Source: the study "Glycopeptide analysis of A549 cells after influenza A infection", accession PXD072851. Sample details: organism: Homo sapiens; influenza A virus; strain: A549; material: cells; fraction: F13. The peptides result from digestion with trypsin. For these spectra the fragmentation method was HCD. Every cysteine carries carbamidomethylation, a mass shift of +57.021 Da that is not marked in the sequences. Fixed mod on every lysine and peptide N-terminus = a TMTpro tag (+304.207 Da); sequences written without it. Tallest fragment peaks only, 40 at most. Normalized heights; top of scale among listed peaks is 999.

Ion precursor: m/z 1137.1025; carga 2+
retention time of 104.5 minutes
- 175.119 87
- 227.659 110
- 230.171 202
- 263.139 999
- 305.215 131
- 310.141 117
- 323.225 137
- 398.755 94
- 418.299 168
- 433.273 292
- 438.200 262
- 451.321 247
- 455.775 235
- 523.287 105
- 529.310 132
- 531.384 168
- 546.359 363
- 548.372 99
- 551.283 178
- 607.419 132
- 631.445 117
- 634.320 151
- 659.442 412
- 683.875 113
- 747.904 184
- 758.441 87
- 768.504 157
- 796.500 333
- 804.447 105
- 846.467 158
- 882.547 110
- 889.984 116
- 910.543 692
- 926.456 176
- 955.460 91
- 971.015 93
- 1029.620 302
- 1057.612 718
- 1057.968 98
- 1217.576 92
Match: QLLHNFPPDQLTSSGAPF
Confidence in the match: 99%
Close rivals: n/a
PTMs: only the fixed ones
Elemental formula: C98[13C]7H158N24[15N]2O30
Calculated mass: 2272.1813 Da
Precursor error: +4.0 ppm
Explained intensity: 65%
Measured neutral mass: 2272.190 Da
Cleavage: one end was not made by the enzyme
Order not shown by the fragments: P7-D9, T12-A16, P17-F18
Fragment matches: y2+ +PF = 263.139; b1+ +Q = 433.273; b2+ +L = 546.359; b3+ +L = 659.442; b4+ +H = 796.500; b5+ +N = 910.543; b6+ +F = 1057.612; b9++ +PPD = 683.875; b10++ +Q = 747.904; b11++ +L = 804.447; a3+ = 631.445; a4+ = 768.504; a5+ = 882.547; a6+ = 1029.620; internal PPD = 310.141; internal PPDQ = 438.200; internal PPDQL = 551.283; tag ion = 305.215